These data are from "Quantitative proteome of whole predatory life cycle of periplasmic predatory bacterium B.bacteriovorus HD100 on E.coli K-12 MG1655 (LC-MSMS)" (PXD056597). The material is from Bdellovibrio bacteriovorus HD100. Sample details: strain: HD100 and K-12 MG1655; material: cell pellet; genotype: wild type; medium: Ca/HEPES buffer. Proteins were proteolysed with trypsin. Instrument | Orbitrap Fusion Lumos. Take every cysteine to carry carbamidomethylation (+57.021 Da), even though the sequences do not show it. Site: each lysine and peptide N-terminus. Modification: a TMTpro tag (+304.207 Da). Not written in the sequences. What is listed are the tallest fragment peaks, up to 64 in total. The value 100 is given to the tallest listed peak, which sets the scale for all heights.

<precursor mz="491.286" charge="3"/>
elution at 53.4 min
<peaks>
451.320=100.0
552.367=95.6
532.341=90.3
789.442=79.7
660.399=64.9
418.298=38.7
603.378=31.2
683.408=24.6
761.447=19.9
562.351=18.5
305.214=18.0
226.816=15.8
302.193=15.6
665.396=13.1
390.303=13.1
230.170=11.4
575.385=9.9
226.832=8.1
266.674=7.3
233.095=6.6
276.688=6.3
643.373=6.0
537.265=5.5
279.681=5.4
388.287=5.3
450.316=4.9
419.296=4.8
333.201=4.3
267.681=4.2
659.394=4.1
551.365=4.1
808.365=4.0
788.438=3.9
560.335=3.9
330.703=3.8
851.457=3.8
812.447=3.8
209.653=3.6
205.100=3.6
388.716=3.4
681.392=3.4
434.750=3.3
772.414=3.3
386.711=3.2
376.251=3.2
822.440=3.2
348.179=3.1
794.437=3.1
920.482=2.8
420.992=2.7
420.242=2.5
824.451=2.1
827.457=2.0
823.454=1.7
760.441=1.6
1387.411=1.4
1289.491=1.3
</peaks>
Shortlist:
1. INAGEMTK | firm
Modified residues: only the fixed ones | Calculated mass: 1470.8361 Da | Explained intensity: 79% | Bonds covered: 7 of 7 | Protein: Uncharacterized protein (Bd1072, Q6MP00) | Location: 21-28 | Measured neutral mass: 1470.836 Da | Order not fixed by the main ion series: none
Peak labels: 451.320 = y1+, 552.367 = y2+, 532.341 = b2+, 789.442 = b5+, 660.399 = b4+, 418.298 = b1+, 603.378 = b3+, 683.408 = y3+, 761.447 = a5+, 305.214 = cleaved tag, 665.396 = y3-H2O+, 390.303 = a1+, 575.385 = a3+, 233.095 = internal MT, 276.688 = y2++, 643.373 = b4-NH3+, 333.201 = y3-H2O++, 267.681 = y2-H2O++, 851.457 = y5-H2O+, 812.447 = y4+, 205.100 = internal MT-CO, 772.414 = b5-NH3+, 794.437 = y4-H2O+, 920.482 = b6+